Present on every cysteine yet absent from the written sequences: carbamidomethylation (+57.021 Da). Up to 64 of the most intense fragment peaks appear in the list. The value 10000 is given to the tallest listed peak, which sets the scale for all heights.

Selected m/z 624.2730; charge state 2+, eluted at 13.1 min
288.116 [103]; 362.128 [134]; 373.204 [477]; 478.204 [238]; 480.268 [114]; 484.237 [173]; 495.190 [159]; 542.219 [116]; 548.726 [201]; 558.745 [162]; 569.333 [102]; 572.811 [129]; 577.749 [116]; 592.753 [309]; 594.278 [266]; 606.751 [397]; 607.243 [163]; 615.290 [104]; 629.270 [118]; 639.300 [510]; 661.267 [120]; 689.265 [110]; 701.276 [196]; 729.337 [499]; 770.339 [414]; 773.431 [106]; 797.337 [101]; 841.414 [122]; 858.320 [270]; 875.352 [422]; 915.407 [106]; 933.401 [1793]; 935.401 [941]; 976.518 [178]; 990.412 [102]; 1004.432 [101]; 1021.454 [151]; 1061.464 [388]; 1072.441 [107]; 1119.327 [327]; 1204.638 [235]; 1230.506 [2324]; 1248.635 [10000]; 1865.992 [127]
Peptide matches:
1. WQYMHEPEK - 99%
Bond coverage: 5 of 8 | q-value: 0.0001 | Organism: Periconia digitata | Residues whose order the peaks leave open: H5-E6, P7-K9
Peaks accounted for: 373.204 is y3, 639.300 is y5, 770.339 is y6, 933.401 is y7, 1061.464 is y8, 478.204 is b3, 875.352 is b6, 484.237 is y4-H2O, 915.407 is y7-H2O, 858.320 is b6-NH3, 542.219 is b8-H2O++

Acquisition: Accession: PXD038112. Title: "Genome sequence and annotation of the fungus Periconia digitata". Biological source: Periconia digitata. Sample details: strain: Y3 (CNCM I-4278); material: mycelium. Protein digestion was performed with trypsin. Measured on timsTOF Pro.